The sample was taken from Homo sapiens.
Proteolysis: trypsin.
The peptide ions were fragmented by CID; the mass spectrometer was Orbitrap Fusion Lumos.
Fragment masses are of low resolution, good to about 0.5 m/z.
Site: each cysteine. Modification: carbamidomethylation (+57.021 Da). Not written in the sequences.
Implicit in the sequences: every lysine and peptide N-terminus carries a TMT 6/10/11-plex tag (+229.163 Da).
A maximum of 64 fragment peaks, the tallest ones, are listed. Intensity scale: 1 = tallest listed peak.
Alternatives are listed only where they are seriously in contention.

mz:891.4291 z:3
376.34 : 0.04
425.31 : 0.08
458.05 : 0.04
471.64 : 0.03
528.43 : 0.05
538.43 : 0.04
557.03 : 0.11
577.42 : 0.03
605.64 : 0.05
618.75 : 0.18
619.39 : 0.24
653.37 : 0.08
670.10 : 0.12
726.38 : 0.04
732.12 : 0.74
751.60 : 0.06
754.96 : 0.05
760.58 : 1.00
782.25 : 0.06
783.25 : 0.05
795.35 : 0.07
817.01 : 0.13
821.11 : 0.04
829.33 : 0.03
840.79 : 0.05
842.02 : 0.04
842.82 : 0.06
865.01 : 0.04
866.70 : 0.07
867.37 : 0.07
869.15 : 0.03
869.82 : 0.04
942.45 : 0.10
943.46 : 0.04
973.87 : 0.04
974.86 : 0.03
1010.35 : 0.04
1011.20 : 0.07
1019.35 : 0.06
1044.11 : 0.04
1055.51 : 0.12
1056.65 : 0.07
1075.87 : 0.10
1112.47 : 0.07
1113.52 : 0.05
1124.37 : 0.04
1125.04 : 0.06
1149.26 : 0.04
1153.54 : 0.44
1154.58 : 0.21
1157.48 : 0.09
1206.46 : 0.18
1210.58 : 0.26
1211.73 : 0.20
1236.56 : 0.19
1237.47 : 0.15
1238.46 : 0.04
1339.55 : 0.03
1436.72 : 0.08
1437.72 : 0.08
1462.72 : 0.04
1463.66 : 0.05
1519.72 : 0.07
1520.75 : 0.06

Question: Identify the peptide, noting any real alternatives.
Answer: PQTGLS(+79.97)FLGPEPEDLEDLYSR (95%)

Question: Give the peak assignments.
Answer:
* 760.58 = y13 2+
* 732.12 = y12 2+
* 1153.54 = b8
* 1210.58 = b9
* 1154.58 = b8 13C
* 1211.73 = b9 13C
* 1236.56 = y10
* 618.75 = y10 2+
* 1206.46 = b19 2+
* 1237.47 = y10 13C
* 817.01 = y14 2+
* 1055.51 = b8-H3PO4
* 670.10 = b11-H3PO4 2+
* 557.03 = b9-H3PO4 2+
* 1075.87 = b18-H3PO4 2+
* 942.45 = b7-H3PO4
* 1157.48 = b19-H3PO4 2+
* 425.31 = y3
* 1437.72 = b11 13C
* 1436.72 = b11
* 653.37 = y5
* 1056.65 = b8-H3PO4 13C
* 1519.72 = y13
* 1520.75 = y13 13C
* 1462.72 = y12
* 943.46 = b7-H3PO4 13C
* 726.38 = b5
* 973.87 = y16 2+

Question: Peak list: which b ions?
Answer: b5, b8, b9, b11 and b19.